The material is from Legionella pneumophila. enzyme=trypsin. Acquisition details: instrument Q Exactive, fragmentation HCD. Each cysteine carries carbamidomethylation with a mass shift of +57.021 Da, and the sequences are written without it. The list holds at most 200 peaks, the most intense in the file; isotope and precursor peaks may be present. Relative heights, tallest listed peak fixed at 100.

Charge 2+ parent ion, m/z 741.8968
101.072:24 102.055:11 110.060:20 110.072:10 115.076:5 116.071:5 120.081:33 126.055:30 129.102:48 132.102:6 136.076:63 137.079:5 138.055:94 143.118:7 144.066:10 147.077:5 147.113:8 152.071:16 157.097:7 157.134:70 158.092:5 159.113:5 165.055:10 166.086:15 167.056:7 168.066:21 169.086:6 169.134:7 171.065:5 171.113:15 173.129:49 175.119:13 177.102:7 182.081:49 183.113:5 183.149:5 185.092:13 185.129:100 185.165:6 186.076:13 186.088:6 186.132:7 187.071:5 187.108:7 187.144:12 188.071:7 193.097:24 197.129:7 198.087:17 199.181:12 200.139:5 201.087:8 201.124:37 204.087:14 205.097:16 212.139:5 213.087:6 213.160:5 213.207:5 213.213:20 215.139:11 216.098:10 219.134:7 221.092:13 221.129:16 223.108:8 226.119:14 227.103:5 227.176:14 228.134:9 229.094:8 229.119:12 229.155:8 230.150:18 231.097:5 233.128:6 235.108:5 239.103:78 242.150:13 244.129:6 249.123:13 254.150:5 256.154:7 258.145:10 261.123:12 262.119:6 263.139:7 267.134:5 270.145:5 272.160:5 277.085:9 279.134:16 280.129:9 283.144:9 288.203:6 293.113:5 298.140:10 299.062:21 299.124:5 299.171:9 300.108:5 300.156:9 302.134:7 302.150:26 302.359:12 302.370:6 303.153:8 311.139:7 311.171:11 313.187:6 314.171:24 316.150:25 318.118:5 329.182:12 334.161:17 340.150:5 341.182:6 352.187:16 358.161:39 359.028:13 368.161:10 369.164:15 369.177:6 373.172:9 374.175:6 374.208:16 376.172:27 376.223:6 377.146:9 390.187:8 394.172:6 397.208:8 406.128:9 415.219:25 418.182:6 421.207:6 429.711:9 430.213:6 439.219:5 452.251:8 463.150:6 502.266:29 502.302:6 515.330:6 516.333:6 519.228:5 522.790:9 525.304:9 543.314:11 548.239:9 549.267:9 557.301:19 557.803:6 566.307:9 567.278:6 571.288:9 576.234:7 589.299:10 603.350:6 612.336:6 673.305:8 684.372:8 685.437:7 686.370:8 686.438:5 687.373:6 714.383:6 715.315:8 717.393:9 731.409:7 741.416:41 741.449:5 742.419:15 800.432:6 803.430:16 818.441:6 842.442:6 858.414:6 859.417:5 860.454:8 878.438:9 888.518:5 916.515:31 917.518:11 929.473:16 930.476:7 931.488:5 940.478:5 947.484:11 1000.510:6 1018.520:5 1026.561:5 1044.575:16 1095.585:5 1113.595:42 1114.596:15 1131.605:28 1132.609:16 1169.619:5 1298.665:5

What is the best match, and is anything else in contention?
LAETKPYIQSIGY
Confidence: near certain, 99%

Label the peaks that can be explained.
y1 = 182.081; y2 = 239.103; y3 = 352.187; y4 = 439.219; y5 = 567.278; y8 = 940.478; y10 = 1169.619; y11 = 1298.665; b2 = 185.129; b3 = 314.171; b4 = 415.219; b5 = 543.314; b7 = 803.430; b8 = 916.515; b9 = 1044.575; b9 2+ = 522.790; b10 = 1131.605; b10 2+ = 566.307; y2-H2O = 221.092; y4-H2O = 421.207; y5-H2O = 549.267; b4-H2O = 397.208; b5-H2O = 525.304; b9-H2O = 1026.561; b10-H2O = 1113.595; b10-H2O 2+ = 557.301; a2 = 157.134; a8 = 888.518; int(SIG) = 258.145; int(AET) = 302.134; int(IQS-H2O) = 311.171; int(IQS) = 329.182; int(PYI) = 374.208; int(PYIQ) = 502.266; int(KPYI) = 502.302; int(PYIQS) = 589.299; Q immonium = 101.072; E immonium = 102.055; Y immonium = 136.076; Y immonium iso1 = 137.079; b10-H2O 2+ iso1 = 557.803; b8 iso1 = 917.518; b10-H2O iso1 = 1114.596; b10 iso1 = 1132.609

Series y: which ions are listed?
y1, y2, y3, y4, y5, y8, y10 and y11.

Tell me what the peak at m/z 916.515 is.
Ion: b8. m/z: 916.515. Corresponds to the first 8 residues (LAETKPYI), charge 1+.

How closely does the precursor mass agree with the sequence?
Referenced to the computed m/z of 741.8956, the error is +1.7 ppm.

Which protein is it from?
NADH-quinone oxidoreductase subunit D (nuoD, Q5ZRU1), residues 50 to 62.